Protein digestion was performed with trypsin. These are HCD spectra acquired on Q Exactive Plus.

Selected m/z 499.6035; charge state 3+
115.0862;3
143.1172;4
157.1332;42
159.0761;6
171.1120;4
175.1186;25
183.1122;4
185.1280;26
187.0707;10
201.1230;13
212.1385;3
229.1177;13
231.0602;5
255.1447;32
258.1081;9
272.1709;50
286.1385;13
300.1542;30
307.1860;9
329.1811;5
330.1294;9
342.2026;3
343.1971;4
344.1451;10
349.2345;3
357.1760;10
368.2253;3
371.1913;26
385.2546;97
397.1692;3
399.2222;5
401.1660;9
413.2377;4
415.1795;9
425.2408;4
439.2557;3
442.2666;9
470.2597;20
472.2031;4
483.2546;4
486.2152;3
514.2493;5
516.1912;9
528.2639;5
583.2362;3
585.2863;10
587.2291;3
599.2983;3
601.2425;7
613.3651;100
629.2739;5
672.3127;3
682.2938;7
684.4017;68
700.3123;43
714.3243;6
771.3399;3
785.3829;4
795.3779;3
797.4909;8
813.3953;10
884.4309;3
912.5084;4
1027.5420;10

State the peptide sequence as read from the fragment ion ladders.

Given a precursor m/z of 499.6035 and a charge of 3+, the neutral mass equals 1495.789 Da.

y ions in order from the C-terminus, measured from water plus a proton (19.018):
y1 175.1186: +156.1008 = R
y2 272.1709: +97.0523 = P
y3 385.2546: +113.0837 = L/I
y5 613.3651: +228.1105 = a gap that could be D + L/I, or E + V, or M + P
y6 684.4017: +71.0366 = A
y7 797.4909: +113.0892 = L/I
y8 912.5084: +115.0175 = D
y9 1027.5420: +115.0336 = D
What is left from the last y ion to MH+: 469.25 = a gap that this step does not resolve

b series | from N-terminus | start H+ (1.007):
b2 185.1280: +184.1207 = a gap that could be A + L/I
b3 300.1542: +115.0262 = D
b4 371.1913: +71.0371 = A
b5 470.2597: +99.0684 = V
b6 585.2863: +115.0266 = D
b7 700.3123: +115.0260 = D
b8 813.3953: +113.0830 = L/I
b9 884.4309: +71.0356 = A

The steps fix (184.1207 Da)DAVDDLA(228.1105 Da)LPR, where a mass stands for residues that they leave open. L = Leu or Ile.

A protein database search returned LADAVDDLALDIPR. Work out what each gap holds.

- LA: calculated 184.121, observed 184.1207
- LD: calculated 228.111, observed 228.1105
The whole peptide comes to 1495.788 Da, against 1495.789 measured.

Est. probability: 99%
Assigned peaks: 143.1172 internal AV-CO, 157.1332 a2, 159.0761 internal AD-CO, 171.1120 internal AV, 175.1186 y1, 185.1280 b2, 187.0707 internal AD, 201.1230 internal DL-CO, 229.1177 internal DL, 231.0602 internal DD, 255.1447 y2-NH3, 258.1081 internal ADA, 272.1709 y2, 286.1385 internal DAV, 300.1542 b3, 307.1860 y5++, 330.1294 internal VDD, 342.2026 internal LDI, 343.1971 a4, 344.1451 internal DDL, 357.1760 internal ADAV, 368.2253 y3-NH3, 371.1913 b4, 385.2546 y3, 401.1660 internal DAVD, 413.2377 internal DLAL, 415.1795 internal DDLA, 439.2557 internal LDIP, 442.2666 a5, 470.2597 b5, 483.2546 y4-NH3, 585.2863 b6, 613.3651 y5, 684.4017 y6, 700.3123 b7, 797.4909 y7, 813.3953 b8, 884.4309 b9, 912.5084 y8, 1027.5420 y9